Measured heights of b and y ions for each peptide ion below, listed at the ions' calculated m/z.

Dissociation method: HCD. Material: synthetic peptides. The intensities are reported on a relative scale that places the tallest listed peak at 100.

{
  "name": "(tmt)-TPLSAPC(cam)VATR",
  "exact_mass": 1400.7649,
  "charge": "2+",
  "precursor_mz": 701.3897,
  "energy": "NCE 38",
  "data": [
  {"mz": 175.119, "intensity": 51, "assignment": "y1"},
  {"mz": 276.167, "intensity": 22, "assignment": "y2"},
  {"mz": 331.218, "intensity": 100, "assignment": "b1"},
  {"mz": 347.204, "intensity": 5, "assignment": "y3"},
  {"mz": 446.272, "intensity": 4, "assignment": "y4"},
  {"mz": 541.355, "intensity": 10, "assignment": "b3"},
  {"mz": 628.387, "intensity": 18, "assignment": "b4"},
  {"mz": 699.424, "intensity": 36, "assignment": "b5"},
  {"mz": 703.356, "intensity": 23, "assignment": "y6"},
  {"mz": 774.393, "intensity": 10, "assignment": "y7"},
  {"mz": 861.425, "intensity": 21, "assignment": "y8"},
  {"mz": 956.507, "intensity": 7, "assignment": "b7"},
  {"mz": 974.509, "intensity": 7, "assignment": "y9"},
  {"mz": 1071.562, "intensity": 88, "assignment": "y10"},
  {"mz": 1126.613, "intensity": 6, "assignment": "b9"}
]
}

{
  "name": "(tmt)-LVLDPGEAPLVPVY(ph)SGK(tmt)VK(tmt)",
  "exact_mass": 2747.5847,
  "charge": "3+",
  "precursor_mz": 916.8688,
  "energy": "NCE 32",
  "data": [
  {"mz": 343.254, "intensity": 8, "assignment": "b1"},
  {"mz": 376.276, "intensity": 8, "assignment": "y1"},
  {"mz": 416.805, "intensity": 1, "assignment": "y3++"},
  {"mz": 442.323, "intensity": 10, "assignment": "b2"},
  {"mz": 445.315, "intensity": 2, "assignment": "y4++"},
  {"mz": 475.344, "intensity": 3, "assignment": "y2"},
  {"mz": 488.831, "intensity": 2, "assignment": "y5++"},
  {"mz": 555.407, "intensity": 8, "assignment": "b3"},
  {"mz": 610.346, "intensity": 3, "assignment": "y6++"},
  {"mz": 670.434, "intensity": 69, "assignment": "b4"},
  {"mz": 708.407, "intensity": 100, "assignment": "y8++"},
  {"mz": 757.941, "intensity": 14, "assignment": "y9++"},
  {"mz": 824.508, "intensity": 4, "assignment": "b6"},
  {"mz": 863.009, "intensity": 20, "assignment": "y11++"},
  {"mz": 889.624, "intensity": 2, "assignment": "y4"},
  {"mz": 898.528, "intensity": 6, "assignment": "y12++"},
  {"mz": 953.551, "intensity": 14, "assignment": "b7"},
  {"mz": 976.656, "intensity": 4, "assignment": "y5"},
  {"mz": 1024.588, "intensity": 34, "assignment": "b8"},
  {"mz": 1040.086, "intensity": 21, "assignment": "y15++"},
  {"mz": 1097.600, "intensity": 1, "assignment": "y16++"},
  {"mz": 1137.631, "intensity": 1, "assignment": "b17++"},
  {"mz": 1154.142, "intensity": 1, "assignment": "y17++"},
  {"mz": 1187.165, "intensity": 1, "assignment": "b18++"},
  {"mz": 1219.685, "intensity": 2, "assignment": "y6"},
  {"mz": 1234.724, "intensity": 8, "assignment": "b10"},
  {"mz": 1333.793, "intensity": 16, "assignment": "b11"},
  {"mz": 1415.806, "intensity": 34, "assignment": "y8"},
  {"mz": 1514.875, "intensity": 2, "assignment": "y9"}
]
}

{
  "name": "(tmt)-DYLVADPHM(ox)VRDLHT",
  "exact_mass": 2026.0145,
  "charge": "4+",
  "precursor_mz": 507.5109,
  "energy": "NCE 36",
  "data": [
  {"mz": 120.066, "intensity": 4, "assignment": "y1"},
  {"mz": 257.124, "intensity": 8, "assignment": "y2"},
  {"mz": 342.171, "intensity": 1, "assignment": "y8+++"},
  {"mz": 345.197, "intensity": 28, "assignment": "b1"},
  {"mz": 370.208, "intensity": 6, "assignment": "y3"},
  {"mz": 374.522, "intensity": 12, "assignment": "y9+++"},
  {"mz": 444.224, "intensity": 2, "assignment": "y7++"},
  {"mz": 507.261, "intensity": 6, "assignment": "y13+++"},
  {"mz": 508.260, "intensity": 94, "assignment": "b2"},
  {"mz": 512.753, "intensity": 14, "assignment": "y8++"},
  {"mz": 553.278, "intensity": 3, "assignment": "b12+++"},
  {"mz": 561.280, "intensity": 34, "assignment": "y9++"},
  {"mz": 618.793, "intensity": 2, "assignment": "y10++"},
  {"mz": 621.345, "intensity": 100, "assignment": "b3"},
  {"mz": 641.337, "intensity": 3, "assignment": "y5"},
  {"mz": 654.312, "intensity": 4, "assignment": "y11++"},
  {"mz": 703.846, "intensity": 1, "assignment": "y12++"},
  {"mz": 720.413, "intensity": 19, "assignment": "b4"},
  {"mz": 740.405, "intensity": 6, "assignment": "y6"},
  {"mz": 791.450, "intensity": 3, "assignment": "b5"},
  {"mz": 887.440, "intensity": 5, "assignment": "y7"},
  {"mz": 906.477, "intensity": 10, "assignment": "b6"},
  {"mz": 1024.499, "intensity": 1, "assignment": "y8"}
]
}

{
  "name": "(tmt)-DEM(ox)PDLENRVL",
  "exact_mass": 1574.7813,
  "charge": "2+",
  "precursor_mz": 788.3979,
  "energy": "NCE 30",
  "data": [
  {"mz": 345.197, "intensity": 33, "assignment": "b1"},
  {"mz": 474.240, "intensity": 33, "assignment": "b2"},
  {"mz": 501.314, "intensity": 44, "assignment": "y4"},
  {"mz": 621.275, "intensity": 22, "assignment": "b3"},
  {"mz": 673.316, "intensity": 22, "assignment": "b9++"},
  {"mz": 722.851, "intensity": 11, "assignment": "b10++"},
  {"mz": 743.441, "intensity": 100, "assignment": "y6"},
  {"mz": 833.355, "intensity": 33, "assignment": "b5"},
  {"mz": 955.521, "intensity": 22, "assignment": "y8"},
  {"mz": 1075.482, "intensity": 11, "assignment": "b7"}
]
}

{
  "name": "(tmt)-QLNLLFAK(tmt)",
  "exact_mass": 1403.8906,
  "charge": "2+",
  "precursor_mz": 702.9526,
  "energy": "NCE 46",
  "data": [
  {"mz": 358.229, "intensity": 100, "assignment": "b1"},
  {"mz": 376.276, "intensity": 31, "assignment": "y1"},
  {"mz": 447.313, "intensity": 26, "assignment": "y2"},
  {"mz": 471.313, "intensity": 32, "assignment": "b2"},
  {"mz": 585.356, "intensity": 72, "assignment": "b3"},
  {"mz": 594.381, "intensity": 20, "assignment": "y3"},
  {"mz": 698.440, "intensity": 27, "assignment": "b4"},
  {"mz": 707.465, "intensity": 9, "assignment": "y4"},
  {"mz": 811.524, "intensity": 11, "assignment": "b5"},
  {"mz": 820.549, "intensity": 2, "assignment": "y5"},
  {"mz": 934.592, "intensity": 2, "assignment": "y6"},
  {"mz": 958.592, "intensity": 2, "assignment": "b6"},
  {"mz": 1047.676, "intensity": 1, "assignment": "y7"}
]
}

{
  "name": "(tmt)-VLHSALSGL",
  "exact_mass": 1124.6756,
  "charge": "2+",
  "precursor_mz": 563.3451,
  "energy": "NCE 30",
  "data": [
  {"mz": 132.102, "intensity": 4, "assignment": "y1"},
  {"mz": 189.123, "intensity": 7, "assignment": "y2"},
  {"mz": 276.155, "intensity": 8, "assignment": "y3"},
  {"mz": 329.239, "intensity": 3, "assignment": "b1"},
  {"mz": 333.710, "intensity": 39, "assignment": "b4++"},
  {"mz": 369.229, "intensity": 100, "assignment": "b5++"},
  {"mz": 389.239, "intensity": 5, "assignment": "y4"},
  {"mz": 425.771, "intensity": 53, "assignment": "b6++"},
  {"mz": 442.323, "intensity": 8, "assignment": "b2"},
  {"mz": 460.277, "intensity": 36, "assignment": "y5"},
  {"mz": 469.287, "intensity": 32, "assignment": "b7++"},
  {"mz": 497.798, "intensity": 21, "assignment": "b8++"},
  {"mz": 579.382, "intensity": 16, "assignment": "b3"},
  {"mz": 666.414, "intensity": 7, "assignment": "b4"},
  {"mz": 737.451, "intensity": 15, "assignment": "b5"},
  {"mz": 850.535, "intensity": 7, "assignment": "b6"}
]
}

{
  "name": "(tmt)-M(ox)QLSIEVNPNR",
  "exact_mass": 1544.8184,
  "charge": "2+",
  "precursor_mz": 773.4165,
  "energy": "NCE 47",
  "data": [
  {"mz": 175.119, "intensity": 100, "assignment": "y1"},
  {"mz": 289.162, "intensity": 7, "assignment": "y2"},
  {"mz": 377.206, "intensity": 11, "assignment": "b1"},
  {"mz": 386.215, "intensity": 59, "assignment": "y3"},
  {"mz": 500.258, "intensity": 17, "assignment": "y4"},
  {"mz": 505.264, "intensity": 9, "assignment": "b2"},
  {"mz": 599.326, "intensity": 35, "assignment": "y5"},
  {"mz": 618.348, "intensity": 3, "assignment": "b3"},
  {"mz": 705.380, "intensity": 6, "assignment": "b4"},
  {"mz": 728.369, "intensity": 8, "assignment": "y6"},
  {"mz": 818.464, "intensity": 2, "assignment": "b5"},
  {"mz": 841.453, "intensity": 10, "assignment": "y7"},
  {"mz": 928.485, "intensity": 10, "assignment": "y8"},
  {"mz": 947.507, "intensity": 2, "assignment": "b6"},
  {"mz": 1041.569, "intensity": 6, "assignment": "y9"},
  {"mz": 1169.627, "intensity": 4, "assignment": "y10"}
]
}

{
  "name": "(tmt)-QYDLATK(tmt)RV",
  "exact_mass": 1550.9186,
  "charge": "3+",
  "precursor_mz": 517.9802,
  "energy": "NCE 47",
  "data": [
  {"mz": 118.086, "intensity": 1, "assignment": "y1"},
  {"mz": 274.187, "intensity": 6, "assignment": "y2"},
  {"mz": 358.229, "intensity": 51, "assignment": "b1"},
  {"mz": 402.269, "intensity": 3, "assignment": "y5++"},
  {"mz": 458.811, "intensity": 21, "assignment": "y6++"},
  {"mz": 521.292, "intensity": 21, "assignment": "b2"},
  {"mz": 597.856, "intensity": 4, "assignment": "y8++"},
  {"mz": 636.319, "intensity": 100, "assignment": "b3"},
  {"mz": 639.877, "intensity": 8, "assignment": "b7++"},
  {"mz": 732.493, "intensity": 2, "assignment": "y4"},
  {"mz": 749.403, "intensity": 14, "assignment": "b4"},
  {"mz": 803.530, "intensity": 4, "assignment": "y5"},
  {"mz": 820.440, "intensity": 7, "assignment": "b5"},
  {"mz": 916.614, "intensity": 4, "assignment": "y6"},
  {"mz": 921.488, "intensity": 4, "assignment": "b6"},
  {"mz": 1194.704, "intensity": 3, "assignment": "y8"}
]
}

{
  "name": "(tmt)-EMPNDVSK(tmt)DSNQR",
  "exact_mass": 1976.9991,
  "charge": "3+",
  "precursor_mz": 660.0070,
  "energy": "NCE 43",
  "data": [
  {"mz": 175.119, "intensity": 47, "assignment": "y1"},
  {"mz": 303.178, "intensity": 7, "assignment": "y2"},
  {"mz": 359.213, "intensity": 100, "assignment": "b1"},
  {"mz": 417.220, "intensity": 4, "assignment": "y3"},
  {"mz": 488.772, "intensity": 1, "assignment": "y6++"},
  {"mz": 490.253, "intensity": 53, "assignment": "b2"},
  {"mz": 504.252, "intensity": 63, "assignment": "y4"},
  {"mz": 532.288, "intensity": 4, "assignment": "y7++"},
  {"mz": 581.823, "intensity": 19, "assignment": "y8++"},
  {"mz": 587.306, "intensity": 2, "assignment": "b3"},
  {"mz": 619.279, "intensity": 5, "assignment": "y5"},
  {"mz": 639.336, "intensity": 2, "assignment": "y9++"},
  {"mz": 680.371, "intensity": 1, "assignment": "b8++"},
  {"mz": 696.357, "intensity": 2, "assignment": "y10++"},
  {"mz": 701.349, "intensity": 5, "assignment": "b4"},
  {"mz": 737.884, "intensity": 6, "assignment": "b9++"},
  {"mz": 744.884, "intensity": 12, "assignment": "y11++"},
  {"mz": 810.404, "intensity": 4, "assignment": "y12++"},
  {"mz": 816.376, "intensity": 24, "assignment": "b5"},
  {"mz": 838.422, "intensity": 2, "assignment": "b11++"},
  {"mz": 902.451, "intensity": 3, "assignment": "b12++"},
  {"mz": 915.444, "intensity": 3, "assignment": "b6"},
  {"mz": 976.537, "intensity": 1, "assignment": "y6"},
  {"mz": 1002.476, "intensity": 1, "assignment": "b7"},
  {"mz": 1063.569, "intensity": 3, "assignment": "y7"},
  {"mz": 1162.638, "intensity": 1, "assignment": "y8"}
]
}

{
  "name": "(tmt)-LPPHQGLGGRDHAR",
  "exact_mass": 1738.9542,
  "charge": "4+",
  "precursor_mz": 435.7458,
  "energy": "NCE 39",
  "data": [
  {"mz": 175.119, "intensity": 19, "assignment": "y1"},
  {"mz": 246.156, "intensity": 4, "assignment": "y2"},
  {"mz": 337.713, "intensity": 3, "assignment": "b4++"},
  {"mz": 343.254, "intensity": 100, "assignment": "b1"},
  {"mz": 383.215, "intensity": 18, "assignment": "y3"},
  {"mz": 384.697, "intensity": 3, "assignment": "y7++"},
  {"mz": 401.742, "intensity": 2, "assignment": "b5++"},
  {"mz": 401.875, "intensity": 1, "assignment": "y11+++"},
  {"mz": 430.253, "intensity": 1, "assignment": "b6++"},
  {"mz": 434.225, "intensity": 1, "assignment": "y12+++"},
  {"mz": 440.307, "intensity": 11, "assignment": "b2"},
  {"mz": 441.239, "intensity": 3, "assignment": "y8++"},
  {"mz": 466.576, "intensity": 1, "assignment": "y13+++"},
  {"mz": 469.749, "intensity": 15, "assignment": "y9++"},
  {"mz": 498.242, "intensity": 2, "assignment": "y4"},
  {"mz": 533.779, "intensity": 14, "assignment": "y10++"},
  {"mz": 537.360, "intensity": 1, "assignment": "b3"},
  {"mz": 602.308, "intensity": 4, "assignment": "y11++"},
  {"mz": 650.835, "intensity": 3, "assignment": "y12++"},
  {"mz": 674.419, "intensity": 2, "assignment": "b4"}
]
}

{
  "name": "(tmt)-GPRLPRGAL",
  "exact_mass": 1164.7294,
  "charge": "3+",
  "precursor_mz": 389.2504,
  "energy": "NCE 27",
  "data": [
  {"mz": 132.102, "intensity": 60, "assignment": "y1"},
  {"mz": 203.139, "intensity": 10, "assignment": "y2"},
  {"mz": 257.161, "intensity": 19, "assignment": "y5++"},
  {"mz": 270.676, "intensity": 100, "assignment": "b3++"},
  {"mz": 287.192, "intensity": 27, "assignment": "b1"},
  {"mz": 313.703, "intensity": 5, "assignment": "y6++"},
  {"mz": 327.218, "intensity": 17, "assignment": "b4++"},
  {"mz": 375.745, "intensity": 2, "assignment": "b5++"},
  {"mz": 416.262, "intensity": 5, "assignment": "y4"},
  {"mz": 440.280, "intensity": 8, "assignment": "y8++"},
  {"mz": 513.314, "intensity": 79, "assignment": "y5"},
  {"mz": 626.398, "intensity": 24, "assignment": "y6"}
]
}

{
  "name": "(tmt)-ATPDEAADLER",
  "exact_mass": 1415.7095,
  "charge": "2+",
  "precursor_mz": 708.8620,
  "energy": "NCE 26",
  "data": [
  {"mz": 175.119, "intensity": 48, "assignment": "y1"},
  {"mz": 301.207, "intensity": 35, "assignment": "b1"},
  {"mz": 304.162, "intensity": 3, "assignment": "y2"},
  {"mz": 402.255, "intensity": 54, "assignment": "b2"},
  {"mz": 417.246, "intensity": 100, "assignment": "y3"},
  {"mz": 532.273, "intensity": 4, "assignment": "y4"},
  {"mz": 558.762, "intensity": 3, "assignment": "y10++"},
  {"mz": 603.310, "intensity": 2, "assignment": "y5"},
  {"mz": 614.335, "intensity": 61, "assignment": "b4"},
  {"mz": 674.347, "intensity": 24, "assignment": "y6"},
  {"mz": 743.377, "intensity": 25, "assignment": "b5"},
  {"mz": 803.389, "intensity": 62, "assignment": "y7"},
  {"mz": 814.414, "intensity": 9, "assignment": "b6"},
  {"mz": 885.452, "intensity": 10, "assignment": "b7"},
  {"mz": 918.416, "intensity": 3, "assignment": "y8"},
  {"mz": 1000.478, "intensity": 95, "assignment": "b8"},
  {"mz": 1015.469, "intensity": 51, "assignment": "y9"},
  {"mz": 1113.562, "intensity": 10, "assignment": "b9"},
  {"mz": 1116.517, "intensity": 26, "assignment": "y10"},
  {"mz": 1242.605, "intensity": 31, "assignment": "b10"}
]
}